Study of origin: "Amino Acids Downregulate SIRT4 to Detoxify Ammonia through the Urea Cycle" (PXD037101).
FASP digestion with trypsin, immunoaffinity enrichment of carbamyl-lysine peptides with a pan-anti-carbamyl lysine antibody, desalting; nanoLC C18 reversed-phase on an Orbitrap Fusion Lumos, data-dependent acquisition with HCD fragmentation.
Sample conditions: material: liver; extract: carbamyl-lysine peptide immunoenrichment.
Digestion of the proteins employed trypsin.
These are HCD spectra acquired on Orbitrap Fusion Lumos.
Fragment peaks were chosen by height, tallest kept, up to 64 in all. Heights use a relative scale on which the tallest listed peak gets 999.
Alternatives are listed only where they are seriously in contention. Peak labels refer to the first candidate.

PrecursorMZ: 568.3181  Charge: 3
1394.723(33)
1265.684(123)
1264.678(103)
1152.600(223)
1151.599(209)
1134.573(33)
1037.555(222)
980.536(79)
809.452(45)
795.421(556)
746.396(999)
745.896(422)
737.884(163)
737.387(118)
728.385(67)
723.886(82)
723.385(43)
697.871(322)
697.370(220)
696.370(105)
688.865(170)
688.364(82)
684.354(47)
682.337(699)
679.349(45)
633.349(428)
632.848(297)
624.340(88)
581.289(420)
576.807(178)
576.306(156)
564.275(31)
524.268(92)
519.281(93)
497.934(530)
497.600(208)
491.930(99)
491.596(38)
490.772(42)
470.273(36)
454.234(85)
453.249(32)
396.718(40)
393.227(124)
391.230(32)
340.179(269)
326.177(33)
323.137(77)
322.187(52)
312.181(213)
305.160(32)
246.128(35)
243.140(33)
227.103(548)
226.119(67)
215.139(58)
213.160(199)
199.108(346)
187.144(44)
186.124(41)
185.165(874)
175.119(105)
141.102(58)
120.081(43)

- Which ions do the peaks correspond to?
  - 175.119: y1
- 322.187: y2
- 393.227: y3
- 524.268: y4
- 581.289: y5
- 682.337: y6
- 795.421: y7
- 980.536: y8
- 490.772: y8(2+)
- 1037.555: y9
- 519.281: y9(2+)
- 1151.599: y10
- 576.306: y10(2+)
- 1264.678: y11
- 632.848: y11(2+)
- 697.370: y12(2+)
- 745.896: y13(2+)
- 497.600: y13(3+)
- 213.160: b2
- 305.160: y2-17
- 1134.573: y10-17
- 624.340: y11-17(2+)
- 688.364: y12-18(2+)
- 688.865: y12-17(2+)
- 737.387: y13-17(2+)
- 185.165: a2
- 187.144: LT-28 internal
- 199.108: PE-28 internal
- 215.139: LT internal
- 227.103: PE internal
- 454.234: PELN internal
- 470.273: LNGK(+57.02) internal
- 696.370: PELNGK(+57.02) internal
- 120.081: immonium F
- 576.807: y10(2+) iso1
- 633.349: y11(2+) iso1
- 697.871: y12(2+) iso1
- 737.884: y13-17(2+) iso1
- 1152.600: y10 iso1
- 1265.684: y11 iso1

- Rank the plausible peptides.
  VIPELNGK(+57.02)LTGMAFR [highly likely]